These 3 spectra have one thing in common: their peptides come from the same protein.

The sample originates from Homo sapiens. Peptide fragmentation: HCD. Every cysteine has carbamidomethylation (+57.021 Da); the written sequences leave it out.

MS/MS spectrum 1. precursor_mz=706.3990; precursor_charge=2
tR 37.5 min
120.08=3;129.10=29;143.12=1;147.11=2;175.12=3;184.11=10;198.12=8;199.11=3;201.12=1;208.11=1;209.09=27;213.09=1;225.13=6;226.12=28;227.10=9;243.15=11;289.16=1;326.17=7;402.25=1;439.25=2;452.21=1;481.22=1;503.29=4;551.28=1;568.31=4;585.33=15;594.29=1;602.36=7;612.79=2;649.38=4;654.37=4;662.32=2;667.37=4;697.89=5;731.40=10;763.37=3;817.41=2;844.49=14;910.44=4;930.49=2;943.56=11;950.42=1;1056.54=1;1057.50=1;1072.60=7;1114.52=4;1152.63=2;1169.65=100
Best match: NKPEVLEVTLNR (confidence 99%)
Marked peaks:
m/z 175.12: y1
m/z 199.11: int(PE-28)
m/z 201.12: int(VT)
m/z 209.09: int(PE-18)
m/z 225.13: b2-18
m/z 226.12: b2-17
m/z 227.10: int(PE)
m/z 243.15: b2
m/z 289.16: y2
m/z 326.17: int(PEV)
m/z 402.25: y3
m/z 439.25: int(PEVL)
m/z 452.21: b4-17
m/z 503.29: y4
m/z 551.28: b5-17
m/z 568.31: b5
m/z 585.33: y10(2+)
m/z 602.36: y5
m/z 649.38: y11(2+)
m/z 697.89: parent-17(2+)
m/z 731.40: y6
m/z 844.49: y7
m/z 943.56: y8
m/z 1072.60: y9
m/z 1152.63: y10-17
m/z 1169.65: y10

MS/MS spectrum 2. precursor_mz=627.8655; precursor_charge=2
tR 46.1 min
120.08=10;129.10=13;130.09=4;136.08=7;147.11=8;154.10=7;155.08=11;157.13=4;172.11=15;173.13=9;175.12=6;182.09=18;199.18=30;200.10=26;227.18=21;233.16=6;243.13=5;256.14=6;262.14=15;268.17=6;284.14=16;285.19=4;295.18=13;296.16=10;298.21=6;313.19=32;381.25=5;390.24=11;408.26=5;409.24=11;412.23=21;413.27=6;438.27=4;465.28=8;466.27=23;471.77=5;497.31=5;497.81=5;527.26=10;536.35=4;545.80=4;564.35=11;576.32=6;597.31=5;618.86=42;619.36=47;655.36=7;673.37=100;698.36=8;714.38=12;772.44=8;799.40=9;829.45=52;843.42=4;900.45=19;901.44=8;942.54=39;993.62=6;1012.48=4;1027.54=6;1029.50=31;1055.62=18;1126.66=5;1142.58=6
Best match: QAILGVPWKDK (confidence 99%)
Marked peaks:
m/z 129.10: y1-18
m/z 130.09: y1-17
m/z 147.11: y1
m/z 172.11: a2
m/z 182.09: b2-18
m/z 199.18: int(IL-28)
m/z 200.10: b2
m/z 227.18: int(IL)
m/z 256.14: int(PW-28)
m/z 262.14: y2
m/z 284.14: int(PW)
m/z 285.19: a3
m/z 295.18: b3-18
m/z 296.16: b3-17
m/z 298.21: int(AIL)
m/z 313.19: b3
m/z 390.24: y3
m/z 408.26: b4-18
m/z 409.24: b4-17
m/z 412.23: int(PWK)
m/z 465.28: b5-18
m/z 466.27: b5-17
m/z 471.77: y8(2+)
m/z 527.26: int(PWKD)
m/z 545.80: b10-18(2+)
m/z 564.35: b6-18
m/z 576.32: y4
m/z 618.86: parent-18(2+)
m/z 619.36: parent-17(2+)
m/z 655.36: y5-18
m/z 673.37: y5
m/z 772.44: y6
m/z 829.45: y7
m/z 942.54: y8
m/z 1055.62: y9
m/z 1126.66: y10

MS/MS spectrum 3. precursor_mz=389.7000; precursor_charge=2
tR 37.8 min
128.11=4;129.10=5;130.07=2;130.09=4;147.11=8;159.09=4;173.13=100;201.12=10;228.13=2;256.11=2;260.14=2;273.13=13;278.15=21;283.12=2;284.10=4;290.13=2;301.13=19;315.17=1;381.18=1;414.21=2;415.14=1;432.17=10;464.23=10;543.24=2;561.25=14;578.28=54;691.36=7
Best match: SLNWMK (confidence 99%)
Marked peaks:
m/z 129.10: y1-18
m/z 130.09: y1-17
m/z 147.11: y1
m/z 159.09: imm W
m/z 173.13: a2
m/z 201.12: b2
m/z 228.13: int(LN)
m/z 260.14: y2-18
m/z 273.13: int(NW-28)
m/z 278.15: y2
m/z 301.13: int(NW)
m/z 315.17: b3
m/z 381.18: parent-17(2+)
m/z 414.21: int(LNW)
m/z 432.17: int(NWM)
m/z 464.23: y3
m/z 561.25: y4-17
m/z 578.28: y4
m/z 691.36: y5

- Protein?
  Angiotensinogen (AGT, P01019).

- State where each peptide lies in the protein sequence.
  QAILGVPWKDK (150-160), SLNWMK (356-361), NKPEVLEVTLNR (438-449).

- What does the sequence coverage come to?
  6% of the protein: 29 of 476 residues.